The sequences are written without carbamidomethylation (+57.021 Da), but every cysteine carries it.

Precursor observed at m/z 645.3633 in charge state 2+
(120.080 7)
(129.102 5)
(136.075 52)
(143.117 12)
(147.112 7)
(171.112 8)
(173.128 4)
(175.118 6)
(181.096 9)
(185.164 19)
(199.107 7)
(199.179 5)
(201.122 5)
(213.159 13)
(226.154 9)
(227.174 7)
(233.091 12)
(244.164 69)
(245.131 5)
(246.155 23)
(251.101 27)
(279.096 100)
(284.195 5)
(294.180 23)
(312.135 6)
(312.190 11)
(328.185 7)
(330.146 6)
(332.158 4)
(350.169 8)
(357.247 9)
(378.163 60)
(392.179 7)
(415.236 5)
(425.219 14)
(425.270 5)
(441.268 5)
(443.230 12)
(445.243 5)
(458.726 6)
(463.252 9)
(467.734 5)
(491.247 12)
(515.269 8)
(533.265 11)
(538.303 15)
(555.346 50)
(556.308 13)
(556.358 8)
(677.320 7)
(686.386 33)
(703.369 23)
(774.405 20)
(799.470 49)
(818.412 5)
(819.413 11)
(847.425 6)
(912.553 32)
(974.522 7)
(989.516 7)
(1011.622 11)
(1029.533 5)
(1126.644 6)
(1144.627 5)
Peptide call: YDVIIMPTIPK (0.99)
Formula: C61H100N12O16S; Bond coverage: 9 of 10; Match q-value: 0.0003; Neutral mass: 1288.712 Da
Fragment annotation: 147.11 (y1), 244.16 (y2), 357.25 (y3), 555.35 (y5), 686.39 (y6), 799.47 (y7), 912.55 (y8), 1011.62 (y9), 1126.64 (y10), 279.10 (b2), 378.16 (b3), 491.25 (b4), 129.10 (y1-H2O), 226.15 (y2-H2O), 441.27 (y4-NH3), 251.10 (a2), 350.17 (a3), 463.25 (a4), 171.11 (int PT-CO), 181.10 (int PT-H2O), 185.16 (int VI-CO), 199.11 (int PT), 199.18 (int II-CO), 213.16 (int VI), 227.17 (int II), 245.13 (int IM), 294.18 (int PTI-H2O), 312.14 (int MPT-H2O), 312.19 (int PTI), 328.19 (int DVI), 330.15 (int MPT), 443.23 (int IMPT), 136.08 (Y immonium)

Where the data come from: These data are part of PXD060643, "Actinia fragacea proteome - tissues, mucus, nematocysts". Taxon: Actinia fragacea. Sample conditions: extract: SDT buffer protein extract, trypsin digest. Protease: trypsin. Note that the instrument was Q Exactive HF.